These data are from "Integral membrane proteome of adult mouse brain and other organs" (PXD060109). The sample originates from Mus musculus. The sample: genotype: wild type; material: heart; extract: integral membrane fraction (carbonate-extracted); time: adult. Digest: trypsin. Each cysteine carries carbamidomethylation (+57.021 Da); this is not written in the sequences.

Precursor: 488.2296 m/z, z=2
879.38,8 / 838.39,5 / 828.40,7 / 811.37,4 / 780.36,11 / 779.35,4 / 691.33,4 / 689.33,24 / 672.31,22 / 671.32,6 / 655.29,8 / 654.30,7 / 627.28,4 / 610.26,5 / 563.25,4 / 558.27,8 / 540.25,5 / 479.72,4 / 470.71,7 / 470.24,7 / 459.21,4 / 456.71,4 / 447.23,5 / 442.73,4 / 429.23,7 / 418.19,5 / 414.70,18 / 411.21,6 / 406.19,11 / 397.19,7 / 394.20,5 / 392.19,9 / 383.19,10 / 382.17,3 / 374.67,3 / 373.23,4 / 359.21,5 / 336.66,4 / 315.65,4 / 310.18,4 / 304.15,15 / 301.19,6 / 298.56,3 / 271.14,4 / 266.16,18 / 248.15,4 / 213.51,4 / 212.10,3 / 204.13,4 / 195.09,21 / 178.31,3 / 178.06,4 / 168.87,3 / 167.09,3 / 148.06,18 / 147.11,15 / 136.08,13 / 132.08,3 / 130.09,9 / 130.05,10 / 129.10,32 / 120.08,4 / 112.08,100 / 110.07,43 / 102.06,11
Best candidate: HKYENK[+27.9949]E (highly likely, 90%)
Mods: formylation on K6
Chemical formula: C42H62N12O15
Monoisotopic mass: 974.4458 Da
Mass error: -1.1 ppm
Backbone bonds with an ion: 6 of 6
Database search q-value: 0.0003
Neutral mass: 974.445 Da
Order not shown by the fragments: none
Peak assignments: 102.06 = immonium E | 110.07 = immonium H | 130.05 = y1-H2O | 136.08 = immonium Y | 148.06 = y1 | 248.15 = b2-H2O | 266.16 = b2 | 304.15 = y2 | 336.66 = b5^2+ | 406.19 = b6-NH3^2+ | 411.21 = b3-H2O | 414.70 = b6^2+ | 418.19 = y3 | 429.23 = b3 | 479.72 = precursor-NH3^2+ | 540.25 = b4-H2O | 558.27 = b4 | 563.25 = int. YENK[+27.9949] | 654.30 = b5-H2O | 655.29 = b5-NH3 | 672.31 = b5 | 811.37 = b6-NH3 | 828.40 = b6 | 838.39 = y6